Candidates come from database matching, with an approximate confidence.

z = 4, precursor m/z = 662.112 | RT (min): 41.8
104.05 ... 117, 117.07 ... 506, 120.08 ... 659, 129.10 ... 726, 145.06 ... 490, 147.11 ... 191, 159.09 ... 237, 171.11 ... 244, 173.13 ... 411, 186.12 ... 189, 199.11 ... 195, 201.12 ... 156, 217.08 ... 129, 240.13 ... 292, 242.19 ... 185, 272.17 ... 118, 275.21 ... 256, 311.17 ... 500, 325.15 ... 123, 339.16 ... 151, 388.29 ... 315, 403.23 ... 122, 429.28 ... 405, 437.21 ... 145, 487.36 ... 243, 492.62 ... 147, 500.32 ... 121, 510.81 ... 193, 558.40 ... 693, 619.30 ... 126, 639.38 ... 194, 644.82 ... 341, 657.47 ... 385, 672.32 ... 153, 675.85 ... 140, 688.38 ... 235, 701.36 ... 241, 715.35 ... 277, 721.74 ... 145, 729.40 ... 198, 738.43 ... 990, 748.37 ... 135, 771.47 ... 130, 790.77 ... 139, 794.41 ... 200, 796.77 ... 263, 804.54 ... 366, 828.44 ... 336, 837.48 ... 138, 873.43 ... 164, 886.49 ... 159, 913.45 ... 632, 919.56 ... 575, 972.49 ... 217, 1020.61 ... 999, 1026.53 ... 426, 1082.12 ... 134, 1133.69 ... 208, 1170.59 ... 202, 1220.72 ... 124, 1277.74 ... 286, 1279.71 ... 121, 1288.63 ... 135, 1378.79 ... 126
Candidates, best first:
- GSLN(-17.03)GASFRVPTPTGSLTDFVAVLKK (confidence 70%)
- something unlisted (confidence 30%)
Ion assignments:
104.05 ... 117 ?, 117.07 ... 506 a2, 120.08 ... 659 imm F, 129.10 ... 726 y1-H2O, 145.06 ... 490 b2, 147.11 ... 191 y1, 159.09 ... 237 ?, 171.11 ... 244 internal VA, 173.13 ... 411 internal SL-CO, 186.12 ... 189 ?, 199.11 ... 195 internal PT, 201.12 ... 156 internal SL, 217.08 ... 129 internal TD, 240.13 ... 292 b3-H2O, 242.19 ... 185 internal LK, 272.17 ... 118 ?, 275.21 ... 256 y2, 311.17 ... 500 ?, 325.15 ... 123 ?, 339.16 ... 151 internal LN(-17.03)GA, 388.29 ... 315 y3, 403.23 ... 122 ?, 429.28 ... 405 ?, 437.21 ... 145 b9^2+, 487.36 ... 243 y4, 492.62 ... 147 y14^3+, 500.32 ... 121 ?, 510.81 ... 193 y9^2+, 558.40 ... 693 y5, 619.30 ... 126 ?, 639.38 ... 194 y12^2+, 644.82 ... 341 ?, 657.47 ... 385 y6, 672.32 ... 153 ?, 675.85 ... 140 b14-H2O^2+, 688.38 ... 235 ?, 701.36 ... 241 ?, 715.35 ... 277 ?, 721.74 ... 145 y20^3+, 729.40 ... 198 ?, 738.43 ... 990 y14^2+, 748.37 ... 135 b16-NH3^2+, 771.47 ... 130 ?, 790.77 ... 139 ?, 794.41 ... 200 ?, 796.77 ... 263 y23^3+, 804.54 ... 366 y7, 828.44 ... 336 ?, 837.48 ... 138 y16^2+, 873.43 ... 164 b9, 886.49 ... 159 ?, 913.45 ... 632 ?, 919.56 ... 575 y8, 972.49 ... 217 b10, 1020.61 ... 999 y9, 1026.53 ... 426 ?, 1082.12 ... 134 y20^2+, 1133.69 ... 208 y10, 1170.59 ... 202 b12, 1220.72 ... 124 y11, 1277.74 ... 286 y12, 1279.71 ... 121 ?, 1288.63 ... 135 ?, 1378.79 ... 126 y13

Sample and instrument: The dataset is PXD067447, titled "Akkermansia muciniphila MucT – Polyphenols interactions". Sample origin: Akkermansia muciniphila ATCC BAA-835. Experimental condition: strain: MucT (ATCC BAA-835); material: cells; medium: basal medium; treatment: vehicle control; time: 21 h. Digested with trypsin. Mass spectrometer: Orbitrap Exploris 480. Fragmentation method: HCD.